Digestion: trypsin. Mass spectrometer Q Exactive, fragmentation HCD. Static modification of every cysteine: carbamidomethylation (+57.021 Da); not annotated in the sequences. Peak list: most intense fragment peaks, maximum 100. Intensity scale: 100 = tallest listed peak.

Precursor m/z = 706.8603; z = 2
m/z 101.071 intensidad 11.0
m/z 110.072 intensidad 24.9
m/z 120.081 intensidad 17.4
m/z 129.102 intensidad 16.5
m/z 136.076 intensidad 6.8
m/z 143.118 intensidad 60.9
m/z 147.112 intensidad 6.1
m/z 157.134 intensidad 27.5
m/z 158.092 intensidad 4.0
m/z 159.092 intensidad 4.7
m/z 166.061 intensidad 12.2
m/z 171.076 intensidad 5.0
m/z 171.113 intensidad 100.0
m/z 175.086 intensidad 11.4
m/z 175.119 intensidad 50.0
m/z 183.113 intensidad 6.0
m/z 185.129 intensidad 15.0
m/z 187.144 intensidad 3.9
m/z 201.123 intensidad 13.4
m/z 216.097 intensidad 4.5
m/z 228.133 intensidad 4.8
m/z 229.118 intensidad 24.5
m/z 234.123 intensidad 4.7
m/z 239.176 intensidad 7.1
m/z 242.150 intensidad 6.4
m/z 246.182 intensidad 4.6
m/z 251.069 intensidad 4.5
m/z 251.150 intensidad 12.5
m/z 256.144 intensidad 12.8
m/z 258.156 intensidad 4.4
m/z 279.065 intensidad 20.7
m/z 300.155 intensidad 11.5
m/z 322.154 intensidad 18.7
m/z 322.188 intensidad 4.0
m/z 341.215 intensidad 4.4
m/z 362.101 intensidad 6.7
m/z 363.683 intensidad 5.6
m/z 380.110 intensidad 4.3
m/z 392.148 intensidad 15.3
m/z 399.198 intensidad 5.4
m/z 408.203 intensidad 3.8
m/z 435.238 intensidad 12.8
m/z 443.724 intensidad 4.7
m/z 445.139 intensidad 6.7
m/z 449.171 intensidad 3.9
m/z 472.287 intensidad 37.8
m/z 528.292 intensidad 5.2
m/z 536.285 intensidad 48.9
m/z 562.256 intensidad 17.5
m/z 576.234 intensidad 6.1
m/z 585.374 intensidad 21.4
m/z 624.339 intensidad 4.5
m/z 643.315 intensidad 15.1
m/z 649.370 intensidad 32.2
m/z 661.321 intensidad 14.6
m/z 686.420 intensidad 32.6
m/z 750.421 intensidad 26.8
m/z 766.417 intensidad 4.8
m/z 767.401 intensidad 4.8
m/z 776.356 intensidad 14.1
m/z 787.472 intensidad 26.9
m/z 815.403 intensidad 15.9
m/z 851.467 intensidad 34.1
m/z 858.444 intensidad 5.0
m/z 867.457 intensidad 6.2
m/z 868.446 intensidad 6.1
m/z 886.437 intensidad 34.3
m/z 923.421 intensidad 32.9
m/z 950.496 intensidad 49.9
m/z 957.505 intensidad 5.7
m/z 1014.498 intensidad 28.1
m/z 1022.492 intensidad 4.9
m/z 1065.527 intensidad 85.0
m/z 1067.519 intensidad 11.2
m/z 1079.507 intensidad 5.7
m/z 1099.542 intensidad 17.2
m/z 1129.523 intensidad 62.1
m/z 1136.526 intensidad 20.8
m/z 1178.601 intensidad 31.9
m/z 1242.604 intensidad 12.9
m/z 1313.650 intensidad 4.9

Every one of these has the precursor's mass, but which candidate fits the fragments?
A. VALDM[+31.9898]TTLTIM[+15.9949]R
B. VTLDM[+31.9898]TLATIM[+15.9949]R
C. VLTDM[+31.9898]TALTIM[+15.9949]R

A fits best. Matches among the b and y ions: 13 for A, 6 for B and 6 for C.

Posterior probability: 90%
Ion assignments: {"143.118": "a2", "158.092": "y1-17", "171.113": "b2", "175.119": "y1", "258.156": "y2-64", "300.155": "int. ALD", "322.154": "y2", "362.101": "int. DM[+31.9898]T-18", "380.110": "int. DM[+31.9898]T", "392.148": "int. LDM[+31.9898]", "435.238": "y3", "472.287": "y4-64", "536.285": "y4", "562.256": "b5", "585.374": "y5-64", "649.370": "y5", "686.420": "y6-64", "750.421": "y6", "787.472": "y7-64", "851.467": "y7", "950.496": "y8-64", "1014.498": "y8", "1065.527": "y9-64", "1129.523": "y9", "1178.601": "y10-64", "1242.604": "y10", "1313.650": "y11"}